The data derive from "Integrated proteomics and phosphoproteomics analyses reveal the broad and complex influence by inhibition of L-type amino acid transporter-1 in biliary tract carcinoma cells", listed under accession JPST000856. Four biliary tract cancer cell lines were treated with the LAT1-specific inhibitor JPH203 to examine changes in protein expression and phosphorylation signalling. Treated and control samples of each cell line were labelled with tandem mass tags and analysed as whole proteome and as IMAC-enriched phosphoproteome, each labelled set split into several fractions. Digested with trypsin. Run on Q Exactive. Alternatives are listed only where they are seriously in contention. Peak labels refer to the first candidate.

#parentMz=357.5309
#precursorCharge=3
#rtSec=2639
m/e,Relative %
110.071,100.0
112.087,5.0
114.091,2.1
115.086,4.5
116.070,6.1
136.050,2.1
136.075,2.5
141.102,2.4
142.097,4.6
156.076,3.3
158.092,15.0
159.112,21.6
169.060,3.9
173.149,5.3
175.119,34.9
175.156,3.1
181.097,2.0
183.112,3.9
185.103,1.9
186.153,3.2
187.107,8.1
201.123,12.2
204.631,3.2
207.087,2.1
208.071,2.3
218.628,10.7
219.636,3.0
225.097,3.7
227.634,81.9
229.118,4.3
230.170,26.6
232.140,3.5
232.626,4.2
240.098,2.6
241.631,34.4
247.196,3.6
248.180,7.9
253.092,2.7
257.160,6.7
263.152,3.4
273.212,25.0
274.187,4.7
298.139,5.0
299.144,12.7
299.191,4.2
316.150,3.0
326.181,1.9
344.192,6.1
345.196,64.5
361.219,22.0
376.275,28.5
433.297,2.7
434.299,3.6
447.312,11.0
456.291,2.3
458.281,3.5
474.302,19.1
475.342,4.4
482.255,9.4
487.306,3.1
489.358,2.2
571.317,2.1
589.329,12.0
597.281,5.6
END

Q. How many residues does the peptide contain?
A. Its length is 7 residues.

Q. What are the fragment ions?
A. 110.071 Imm-H, 112.087 Imm-R-NH3, 158.092 y1-NH3, 159.112 internal-SV-CO, 175.119 y1, 183.112 internal-LS-H2O, 187.107 internal-SV, 201.123 internal-LS, 225.097 internal-HD-CO, 229.118 internal-DL, 230.170 intact tag, 232.626 b2-H2O^2+, 241.631 b2^2+, 253.092 internal-HD, 257.160 y2-NH3, 274.187 y2, 298.139 internal-DLS-H2O, 299.144 b3^2+, 316.150 internal-DLS, 344.192 y3-NH3, 345.196 b1, 361.219 y3, 456.291 y4-H2O, 474.302 y4, 482.255 b2, 571.317 y5-H2O, 589.329 y5, 597.281 b3

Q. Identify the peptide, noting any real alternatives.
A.
- (tmt)-N(deam)HDLSVR, probability 0.99

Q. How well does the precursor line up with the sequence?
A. From the calculated m/z, 357.5312, an error of -1.0 ppm follows.